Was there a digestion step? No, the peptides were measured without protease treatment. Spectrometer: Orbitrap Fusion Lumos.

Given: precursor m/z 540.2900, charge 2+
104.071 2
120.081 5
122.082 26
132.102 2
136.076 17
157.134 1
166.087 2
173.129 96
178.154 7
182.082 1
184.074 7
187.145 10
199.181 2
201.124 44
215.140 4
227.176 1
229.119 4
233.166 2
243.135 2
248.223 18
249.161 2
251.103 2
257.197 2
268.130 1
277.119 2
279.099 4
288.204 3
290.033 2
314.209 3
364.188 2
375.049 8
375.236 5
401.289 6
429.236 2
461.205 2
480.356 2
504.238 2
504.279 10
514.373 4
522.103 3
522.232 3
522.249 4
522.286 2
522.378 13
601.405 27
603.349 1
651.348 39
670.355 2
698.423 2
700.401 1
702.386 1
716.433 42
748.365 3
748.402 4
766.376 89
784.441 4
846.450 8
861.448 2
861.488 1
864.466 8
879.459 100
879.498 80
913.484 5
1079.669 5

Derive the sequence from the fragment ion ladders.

A precursor at m/z 540.2900 with charge 2+ means a neutral mass of 1078.565 Da.

Take water plus a proton (19.018) as the start and read the y series from the C-terminus:
y1 132.102: +113.084 = L/I
y3 375.236: +243.134 = a gap consistent with D + K, or R + S
y4 504.279: +129.043 = E
y5 651.348: +147.069 = F
y6 766.376: +115.028 = D
y7 879.459: +113.083 = L/I
From the last y ion up to MH+: 200.11 = a gap consistent with L/I + S, or T + V

b ladder from the N-terminus, baseline proton = 1.007:
b2 201.124: +200.117 = a gap consistent with L/I + S, or T + V
b3 314.209: +113.085 = L/I
b4 429.236: +115.027 = D
b(n) 861.448: +432.212 = a gap of unknown composition
MH+ minus water minus the last b ion: 200.11 = a gap consistent with L/I + S, or T + V

Across the two ladders, b 861.448 to the complement of y 375.236: 156.10 = R
Across the two ladders, b 861.448 to the complement of y 132.102: 87.03 = S

Together the steps give [200.117 Da]LDFERSL, with each open stretch written as its mass. L stands for leucine or isoleucine, which have the same mass.

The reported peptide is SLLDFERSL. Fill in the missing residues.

200.117: SL, 200.116 by calculation
Whole peptide: calculated 1078.566 Da, measured 1078.565.

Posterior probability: 99%
Labelled peaks: 132.102 is y1; 375.236 is y3; 504.279 is y4; 651.348 is y5; 766.376 is y6; 879.459 is y7; 201.124 is b2; 314.209 is b3; 429.236 is b4; 861.448 is b7; 748.365 is y6-H2O; 173.129 is a2; 199.181 is int. LL-CO; 227.176 is int. LL; 229.119 is int. LD; 277.119 is int. FE; 120.081 is imm(F)